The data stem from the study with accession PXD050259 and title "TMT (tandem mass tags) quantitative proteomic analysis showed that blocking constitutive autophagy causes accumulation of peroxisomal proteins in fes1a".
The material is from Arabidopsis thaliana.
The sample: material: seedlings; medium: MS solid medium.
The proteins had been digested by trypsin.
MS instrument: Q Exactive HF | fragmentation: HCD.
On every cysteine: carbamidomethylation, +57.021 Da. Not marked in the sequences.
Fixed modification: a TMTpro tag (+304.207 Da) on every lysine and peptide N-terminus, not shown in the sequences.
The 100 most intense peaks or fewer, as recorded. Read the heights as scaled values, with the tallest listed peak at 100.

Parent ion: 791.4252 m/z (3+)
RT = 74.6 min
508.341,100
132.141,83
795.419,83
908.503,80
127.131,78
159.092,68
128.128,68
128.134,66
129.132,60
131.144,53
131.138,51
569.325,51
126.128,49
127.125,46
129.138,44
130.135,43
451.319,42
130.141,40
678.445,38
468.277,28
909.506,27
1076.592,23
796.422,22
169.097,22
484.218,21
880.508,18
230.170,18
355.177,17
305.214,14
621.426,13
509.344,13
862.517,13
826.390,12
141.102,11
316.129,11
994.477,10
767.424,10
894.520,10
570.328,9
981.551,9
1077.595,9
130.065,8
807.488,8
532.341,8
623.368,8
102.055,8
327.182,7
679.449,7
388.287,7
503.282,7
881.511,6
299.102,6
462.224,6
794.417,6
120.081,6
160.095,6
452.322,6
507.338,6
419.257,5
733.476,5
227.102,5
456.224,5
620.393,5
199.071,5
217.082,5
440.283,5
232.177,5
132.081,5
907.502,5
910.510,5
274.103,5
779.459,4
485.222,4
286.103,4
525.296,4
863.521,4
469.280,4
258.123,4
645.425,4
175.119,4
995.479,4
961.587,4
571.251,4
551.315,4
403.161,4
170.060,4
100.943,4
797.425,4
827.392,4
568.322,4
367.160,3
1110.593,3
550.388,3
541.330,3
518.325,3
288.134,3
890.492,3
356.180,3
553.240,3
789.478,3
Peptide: YTPEIPAWESSEGLGK (firm)
PTMs: only the fixed ones; Chemical formula: C96[13C]14H168N20[15N]4O33; Precursor mass error: -0.8 ppm; Share of listed intensity explained: 87%; Measured neutral mass: 2371.254 Da; Residues the ladder does not order: P3-E4, P6-A7
Fragment assignments: immonium E = 102.055 | reporter = 126.128 | reporter = 127.125 | reporter = 127.131 | reporter = 128.128 | reporter = 128.134 | reporter = 129.132 | reporter = 129.138 | reporter = 130.135 | reporter = 130.141 | reporter = 131.138 | reporter = 131.144 | reporter = 132.141 | internal-PA-CO = 141.102 | immonium W = 159.092 | immonium W 13C = 160.095 | internal-PA = 169.097 | internal-ES-H2O = 199.071 | internal-ES = 217.082 | internal-PE = 227.102 | internal-AW = 258.123 | internal-SEG = 274.103 | internal-WE-CO = 288.134 | whole tag = 305.214 | internal-WE = 316.129 | internal-PAW = 355.177 | internal-PAW 13C = 356.180 | internal-WES = 403.161 | a1 = 440.283 | y1 = 451.319 | y1 13C = 452.322 | b1 = 468.277 | b1 13C = 469.280 | internal-PAWE = 484.218 | internal-PAWE 13C = 485.222 | y2 = 508.341 | y2 13C = 509.344 | a2 = 541.330 | b2-H2O = 551.315 | b2 = 569.325 | b2 13C = 570.328 | internal-PAWES = 571.251 | y3 = 621.426 | y4 = 678.445 | y4 13C = 679.449 | a4 = 767.424 | y5-H2O = 789.478 | b4 = 795.419 | b4 13C = 796.422 | b4 13C2 = 797.425 | y5 = 807.488 | a5 = 880.508 | a5 13C = 881.511 | b5-H2O = 890.492 | y6 = 894.520 | b5 = 908.503 | b5 13C = 909.506 | b5 13C2 = 910.510 | y7 = 981.551 | b7 = 1076.592 | b7 13C = 1077.595 | y8 = 1110.593